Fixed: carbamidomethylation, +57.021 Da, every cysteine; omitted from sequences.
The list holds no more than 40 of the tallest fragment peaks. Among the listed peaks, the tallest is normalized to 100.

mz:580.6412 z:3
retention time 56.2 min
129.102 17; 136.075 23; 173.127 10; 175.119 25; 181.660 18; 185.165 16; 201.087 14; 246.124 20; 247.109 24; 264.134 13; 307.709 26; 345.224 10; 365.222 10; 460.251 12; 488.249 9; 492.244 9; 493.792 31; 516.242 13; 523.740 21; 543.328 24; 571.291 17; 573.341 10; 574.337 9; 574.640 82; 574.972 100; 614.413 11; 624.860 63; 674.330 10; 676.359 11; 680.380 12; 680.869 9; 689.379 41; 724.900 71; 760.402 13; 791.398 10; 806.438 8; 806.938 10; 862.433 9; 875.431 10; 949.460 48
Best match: QYAEYVKEDVAIRR
ID confidence: 0.99
Modified residues: none | Monoisotopic mass: 1738.9002 Da | Precursor error: +0.9 ppm | Explained intensity: 64% | Backbone bonds with an ion: 9 of 13 | From protein: Small ribosomal subunit protein uS3 (rpsC, P9WH37) | Position in protein: 27-40 | Measured neutral mass: 1738.902 Da | Residues the ladder does not order: K7-E8, V10-R13
What each peak is: y1 (175.119), y5 (614.413), y5^2 (307.709), y6^2 (365.222), y8^2 (493.792), y9^2 (543.328), y10^2 (624.860), y11^2 (689.379), y12^2 (724.900), y13^2 (806.438), y11-H2O^2 (680.380), y11-NH3^2 (680.869), a2 (264.134), precursor-H2O^3 (574.640), precursor-NH3^3 (574.972), internal-AE (201.087), Y immonium (136.075), y13^2 isotope (806.938)

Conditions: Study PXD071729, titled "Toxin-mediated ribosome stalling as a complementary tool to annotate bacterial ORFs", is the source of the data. The sample was taken from Mycobacterium tuberculosis H37Rv. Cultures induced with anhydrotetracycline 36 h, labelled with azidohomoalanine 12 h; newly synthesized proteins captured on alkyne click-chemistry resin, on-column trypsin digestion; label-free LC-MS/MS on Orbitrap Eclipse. Digestion: trypsin. Recorded on Orbitrap Eclipse.